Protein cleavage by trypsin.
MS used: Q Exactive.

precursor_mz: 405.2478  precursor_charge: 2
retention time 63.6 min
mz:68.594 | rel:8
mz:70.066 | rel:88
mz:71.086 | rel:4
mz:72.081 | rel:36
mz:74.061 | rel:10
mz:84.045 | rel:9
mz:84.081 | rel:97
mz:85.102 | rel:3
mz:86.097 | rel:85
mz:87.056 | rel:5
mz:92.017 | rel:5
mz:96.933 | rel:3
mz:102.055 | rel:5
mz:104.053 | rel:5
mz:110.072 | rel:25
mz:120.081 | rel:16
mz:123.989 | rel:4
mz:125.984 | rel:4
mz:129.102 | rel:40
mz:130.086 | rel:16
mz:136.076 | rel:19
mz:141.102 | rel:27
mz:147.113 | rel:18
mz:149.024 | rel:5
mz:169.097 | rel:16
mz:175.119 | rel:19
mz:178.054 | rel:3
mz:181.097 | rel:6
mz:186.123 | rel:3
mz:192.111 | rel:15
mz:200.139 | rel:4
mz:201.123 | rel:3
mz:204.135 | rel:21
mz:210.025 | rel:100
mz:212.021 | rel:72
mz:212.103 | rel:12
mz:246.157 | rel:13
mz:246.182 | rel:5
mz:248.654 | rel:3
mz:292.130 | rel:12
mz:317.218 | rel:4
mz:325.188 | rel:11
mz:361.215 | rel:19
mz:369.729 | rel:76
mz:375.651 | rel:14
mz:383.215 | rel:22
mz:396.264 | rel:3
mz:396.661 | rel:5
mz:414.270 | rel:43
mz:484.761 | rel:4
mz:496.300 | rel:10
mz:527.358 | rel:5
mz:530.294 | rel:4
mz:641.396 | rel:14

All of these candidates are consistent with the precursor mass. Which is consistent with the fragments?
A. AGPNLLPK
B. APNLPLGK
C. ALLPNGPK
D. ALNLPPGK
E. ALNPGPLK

B (APNLPLGK). The matched b and y ions number 2 for A, 8 for B, 2 for C, 3 for D and 3 for E.

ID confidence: 99%
Annotation:
| m/z | ion |
|---|---|
| 70.066 | imm P |
| 84.081 | imm K-NH3 |
| 86.097 | imm L/I |
| 87.056 | imm N |
| 129.102 | y1-H2O |
| 130.086 | y1-NH3 |
| 141.102 | a2 |
| 147.113 | y1 |
| 169.097 | b2 |
| 186.123 | y2-H2O |
| 204.135 | y2 |
| 317.218 | y3 |
| 325.188 | int PNL |
| 361.215 | y7-NH3++ |
| 369.729 | y7++ |
| 396.264 | y4-H2O |
| 414.270 | y4 |
| 527.358 | y5 |
| 641.396 | y6 |